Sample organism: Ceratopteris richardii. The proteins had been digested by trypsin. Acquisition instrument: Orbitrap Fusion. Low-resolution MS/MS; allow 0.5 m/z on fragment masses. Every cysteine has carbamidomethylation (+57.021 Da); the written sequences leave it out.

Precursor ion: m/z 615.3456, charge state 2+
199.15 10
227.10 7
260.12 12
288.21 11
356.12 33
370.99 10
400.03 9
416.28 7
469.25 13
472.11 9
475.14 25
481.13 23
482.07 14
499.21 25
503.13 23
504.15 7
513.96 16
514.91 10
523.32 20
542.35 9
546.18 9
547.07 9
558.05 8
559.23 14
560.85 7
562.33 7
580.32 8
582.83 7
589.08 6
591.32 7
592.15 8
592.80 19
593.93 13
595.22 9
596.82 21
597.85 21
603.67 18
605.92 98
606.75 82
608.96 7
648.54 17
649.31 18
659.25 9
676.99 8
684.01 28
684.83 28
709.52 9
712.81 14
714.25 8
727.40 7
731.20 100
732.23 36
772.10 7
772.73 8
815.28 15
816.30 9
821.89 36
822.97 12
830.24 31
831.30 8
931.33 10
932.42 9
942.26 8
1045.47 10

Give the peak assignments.
y2 288.21; b4 400.03; y3 416.28; b5-H2O 481.13; b5 499.21; y4 503.13; y4 13C 504.15; y9 2+ 523.32; prec-H2O 2+ 605.92; y6-NH3 714.25; b7 727.40; y6 731.20; y6 13C 732.23; y7 830.24; y7 13C 831.30; y8 931.33; b9 942.26; y9 1045.47

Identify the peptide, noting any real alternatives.
LANTVDLSQLR (confidence 99%)

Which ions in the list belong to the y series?
y2, y3, y4, y6, y7, y8 and y9.

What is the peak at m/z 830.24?
Peak at m/z 830.24, assigned y7: the last 7 residues (VDLSQLR), charge 1+.

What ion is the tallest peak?
m/z 731.20 corresponds to y6, i.e. the last 6 residues (DLSQLR), charge 1+.

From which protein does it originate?
Cytochrome b-c1 complex subunit Rieske, mitochondrial (KP509_27G015400, A0A8T2RFN4), residues 185 to 195.